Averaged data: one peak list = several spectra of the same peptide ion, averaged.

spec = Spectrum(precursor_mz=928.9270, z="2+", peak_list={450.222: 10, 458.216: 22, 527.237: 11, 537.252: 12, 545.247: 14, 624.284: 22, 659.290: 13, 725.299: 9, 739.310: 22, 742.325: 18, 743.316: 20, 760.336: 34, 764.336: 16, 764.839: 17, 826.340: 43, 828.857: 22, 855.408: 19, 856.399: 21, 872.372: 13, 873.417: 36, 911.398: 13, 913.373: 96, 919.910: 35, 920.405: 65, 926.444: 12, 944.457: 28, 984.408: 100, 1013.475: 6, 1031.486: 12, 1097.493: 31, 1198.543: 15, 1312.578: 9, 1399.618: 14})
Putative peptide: ISEQSNTLASSDSSTSSR
Certainty: 0.99
Modifications: none; Monoisotopic mass: 1855.8395 Da; Matched intensity: 97%; Bonds covered: 14 of 17; Order not fixed by the main ion series: T15-R18
Annotated peaks:
y4	450.22
y5	537.25
y6	624.28
y7	739.31
y8	826.34
y9	913.37
y10	984.41
y11	1097.49
y12	1198.54
y13	1312.58
y14	1399.62
y15(2+)	764.34
y16(2+)	828.86
y17(2+)	872.37
b4	458.22
b5	545.25
b6	659.29
b7	760.34
b8	873.42
b9	944.46
b10	1031.49
b5-H2O	527.24
b7-H2O	742.33
b7-NH3	743.32
b8-H2O	855.41
b8-NH3	856.40
b9-H2O	926.44
b10-H2O	1013.48
parent-H2O(2+)	919.91
parent-NH3(2+)	920.41
y15(2+) M+1	764.84

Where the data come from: The sample material stems from Zea mays. Fragmented using CID.